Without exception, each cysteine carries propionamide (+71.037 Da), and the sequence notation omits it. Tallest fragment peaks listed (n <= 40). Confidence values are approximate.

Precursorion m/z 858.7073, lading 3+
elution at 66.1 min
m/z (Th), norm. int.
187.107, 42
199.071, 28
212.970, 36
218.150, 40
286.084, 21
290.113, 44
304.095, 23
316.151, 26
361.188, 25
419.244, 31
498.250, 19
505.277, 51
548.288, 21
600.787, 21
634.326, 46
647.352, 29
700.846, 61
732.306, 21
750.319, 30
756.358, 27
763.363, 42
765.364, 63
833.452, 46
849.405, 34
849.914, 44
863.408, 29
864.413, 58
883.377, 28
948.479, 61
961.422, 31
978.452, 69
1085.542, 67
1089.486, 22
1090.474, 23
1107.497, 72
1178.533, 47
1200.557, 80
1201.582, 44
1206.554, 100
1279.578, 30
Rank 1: WSGFSGGAIECETAENTEECIAK
Probability correct: 99%
Precursor mass error: -1.9 ppm
Explained intensity: 37%
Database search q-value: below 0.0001
Protein: Serotransferrin (TF, Q29443)
Taxon: Bos taurus
Precursor neutral mass: 2573.100 Da
Residues the ladder does not order: W1-A8, E10-E12, C20-I21, A22-K23
Identified fragments: y2 (218.150) | y4 (505.277) | y5 (634.326) | b8-H2O (732.306) | b8 (750.319) | y6 (763.363) | b9 (863.408) | y7 (864.413) | y8-NH3 (961.422) | y8 (978.452) | y9-H2O (1089.486) | y9-NH3 (1090.474) | y9 (1107.497) | y10 (1178.533) | y11 (1279.578)

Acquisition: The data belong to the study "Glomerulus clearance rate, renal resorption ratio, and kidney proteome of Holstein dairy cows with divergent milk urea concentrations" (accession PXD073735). The specimen is from Bos taurus. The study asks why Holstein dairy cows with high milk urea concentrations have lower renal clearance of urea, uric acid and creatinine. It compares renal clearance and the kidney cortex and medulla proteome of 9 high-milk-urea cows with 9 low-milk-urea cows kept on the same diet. The sample: strain: German Holstein; material: kidney cortex and medulla; medium: total mixed ration, 15% crude protein. enzyme=trypsin. Recorded on Q Exactive HF.